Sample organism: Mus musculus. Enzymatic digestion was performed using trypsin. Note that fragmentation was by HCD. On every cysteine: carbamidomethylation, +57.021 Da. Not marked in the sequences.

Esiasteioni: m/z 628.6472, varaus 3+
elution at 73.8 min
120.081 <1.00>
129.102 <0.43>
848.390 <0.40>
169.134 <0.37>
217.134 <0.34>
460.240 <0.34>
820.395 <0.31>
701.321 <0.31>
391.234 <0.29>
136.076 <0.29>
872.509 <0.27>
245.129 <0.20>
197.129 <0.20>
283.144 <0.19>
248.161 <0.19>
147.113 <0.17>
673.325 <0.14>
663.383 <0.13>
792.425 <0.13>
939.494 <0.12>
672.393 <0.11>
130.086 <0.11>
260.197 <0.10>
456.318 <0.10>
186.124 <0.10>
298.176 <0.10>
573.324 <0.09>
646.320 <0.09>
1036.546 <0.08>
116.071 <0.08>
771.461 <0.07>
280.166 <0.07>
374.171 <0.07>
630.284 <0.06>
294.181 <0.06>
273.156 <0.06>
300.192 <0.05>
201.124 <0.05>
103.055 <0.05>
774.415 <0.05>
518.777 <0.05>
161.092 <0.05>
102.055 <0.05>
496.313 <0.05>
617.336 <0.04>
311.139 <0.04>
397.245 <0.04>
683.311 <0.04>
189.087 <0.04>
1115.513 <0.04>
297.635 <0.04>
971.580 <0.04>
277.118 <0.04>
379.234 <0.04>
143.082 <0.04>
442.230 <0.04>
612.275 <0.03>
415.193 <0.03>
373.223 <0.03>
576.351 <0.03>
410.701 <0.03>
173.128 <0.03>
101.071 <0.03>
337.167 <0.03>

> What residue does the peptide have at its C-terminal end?
The residue is lysine (K).

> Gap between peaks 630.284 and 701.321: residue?
A difference of 71.037 is observed; it matches alanine (A), residue mass 71.037.

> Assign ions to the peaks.
101.071  imm Q
102.055  a1
120.081  imm F
129.102  y1-H2O
130.086  y1-NH3
147.113  y1
273.156  internal-SGK
280.166  y5-NH3²⁺
294.181  y2
373.223  y3-H2O
374.171  internal-PFE
391.234  y3
415.193  b3
518.777  y9²⁺
576.351  y5
612.275  b5-H2O
630.284  b5
646.320  internal-PFESGK
663.383  y6
673.325  a6
683.311  b12²⁺
701.321  b6
774.415  y7-H2O
792.425  y7
820.395  a7
848.390  b7
939.494  y8
1036.546  y9

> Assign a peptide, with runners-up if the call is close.
EERQSAFPFESGKPFK
Conf.: confident, 99%
Further peaks fit a co-eluting peptide: STPVTVVLPDTK, 2+, precursor 628.86. Ions: b2 189.087, y2 248.161, y4 460.240, y5 573.324, y6 672.393, y7 771.461, y8 872.509, y9 971.580